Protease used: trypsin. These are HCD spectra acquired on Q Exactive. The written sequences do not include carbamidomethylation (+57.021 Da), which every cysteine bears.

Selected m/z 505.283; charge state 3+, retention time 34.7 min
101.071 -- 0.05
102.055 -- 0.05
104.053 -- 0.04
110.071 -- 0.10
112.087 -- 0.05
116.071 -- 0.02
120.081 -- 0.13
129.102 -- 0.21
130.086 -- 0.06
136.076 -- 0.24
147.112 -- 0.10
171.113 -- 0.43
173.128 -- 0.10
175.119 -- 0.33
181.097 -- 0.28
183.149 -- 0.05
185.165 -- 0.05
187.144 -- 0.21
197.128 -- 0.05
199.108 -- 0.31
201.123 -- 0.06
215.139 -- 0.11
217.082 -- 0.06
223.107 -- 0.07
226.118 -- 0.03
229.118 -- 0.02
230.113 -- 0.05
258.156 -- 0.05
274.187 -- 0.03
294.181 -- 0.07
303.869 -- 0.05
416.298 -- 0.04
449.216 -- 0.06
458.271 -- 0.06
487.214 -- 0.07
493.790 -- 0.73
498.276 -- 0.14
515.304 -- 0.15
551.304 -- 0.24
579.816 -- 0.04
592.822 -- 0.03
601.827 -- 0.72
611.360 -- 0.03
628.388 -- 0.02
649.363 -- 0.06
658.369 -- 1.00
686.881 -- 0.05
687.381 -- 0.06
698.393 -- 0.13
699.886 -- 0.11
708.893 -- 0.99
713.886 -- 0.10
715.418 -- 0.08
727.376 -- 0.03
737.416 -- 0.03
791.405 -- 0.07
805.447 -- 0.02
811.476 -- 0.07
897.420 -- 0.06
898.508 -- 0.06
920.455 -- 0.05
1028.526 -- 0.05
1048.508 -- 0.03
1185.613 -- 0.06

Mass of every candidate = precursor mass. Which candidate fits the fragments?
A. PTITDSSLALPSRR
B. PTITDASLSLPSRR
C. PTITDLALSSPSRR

Which one? B, PTITDASLSLPSRR. Matched b and y ion counts: 10 for A, 12 for B and 9 for C.

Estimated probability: 99%
Explained peaks: 112.087 immonium R-NH3; 171.113 a2; 173.128 internal-SL-CO; 175.119 y1; 181.097 b2-H2O; 187.144 internal-TI-CO; 197.128 internal-TI-H2O; 199.108 b2; 201.123 internal-SL; 215.139 internal-TI; 217.082 internal-TD; 258.156 y4²⁺; 294.181 b3-H2O; 458.271 y8²⁺; 493.790 y9²⁺; 498.276 y4-NH3; 515.304 y4; 551.304 y10²⁺; 592.822 y11-H2O²⁺; 601.827 y11²⁺; 611.360 y5-NH3; 628.388 y5; 649.363 y12-H2O²⁺; 658.369 y12²⁺; 698.393 y6-NH3; 699.886 y13-H2O²⁺; 708.893 y13²⁺; 715.418 y6; 811.476 y7-NH3; 898.508 y8-NH3; 1185.613 y11-NH3